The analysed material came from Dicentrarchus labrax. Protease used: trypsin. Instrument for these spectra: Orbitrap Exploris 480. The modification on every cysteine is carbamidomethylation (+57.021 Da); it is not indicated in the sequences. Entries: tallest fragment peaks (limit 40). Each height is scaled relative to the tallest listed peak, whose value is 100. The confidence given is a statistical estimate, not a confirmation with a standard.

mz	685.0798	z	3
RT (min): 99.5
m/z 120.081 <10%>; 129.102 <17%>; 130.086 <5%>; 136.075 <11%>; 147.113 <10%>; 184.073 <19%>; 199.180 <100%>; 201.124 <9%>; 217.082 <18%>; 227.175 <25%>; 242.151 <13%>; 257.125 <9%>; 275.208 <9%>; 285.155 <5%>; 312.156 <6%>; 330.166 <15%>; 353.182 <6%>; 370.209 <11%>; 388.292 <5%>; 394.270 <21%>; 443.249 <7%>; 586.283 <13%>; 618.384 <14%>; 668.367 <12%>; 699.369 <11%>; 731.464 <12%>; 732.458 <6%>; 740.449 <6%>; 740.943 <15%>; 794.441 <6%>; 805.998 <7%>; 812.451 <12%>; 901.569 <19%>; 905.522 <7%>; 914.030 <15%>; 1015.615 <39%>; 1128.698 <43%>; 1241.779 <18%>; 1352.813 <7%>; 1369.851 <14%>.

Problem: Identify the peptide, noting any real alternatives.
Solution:
* IISEIQQIINGLITELKK, 0.99

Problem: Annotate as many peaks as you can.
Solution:
mz,ion
147.113,y1
275.208,y2
388.292,y3
618.384,y5
731.464,y6
901.569,y8
1015.615,y9
1128.698,y10
1241.779,y11
1369.851,y12
805.998,y14^2
914.030,y16^2
227.175,b2
443.249,b4
812.451,b7
129.102,y1-H2O
130.086,y1-NH3
1352.813,y12-NH3
740.449,y13-H2O^2
740.943,y13-NH3^2
905.522,y16-NH3^2
794.441,b7-H2O
199.180,a2
201.124,internal-IS
217.082,internal-SE
242.151,internal-IQ
257.125,internal-QQ
285.155,internal-ING
312.156,internal-ISE-H2O
330.166,internal-ISE
370.209,internal-IQQ

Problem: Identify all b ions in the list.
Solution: b2, b4 and b7.

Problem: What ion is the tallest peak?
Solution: m/z 199.180 is a2: the first 2 residues (II), charge 1+, minus CO.

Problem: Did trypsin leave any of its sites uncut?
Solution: Number missed: 1, directly after K17.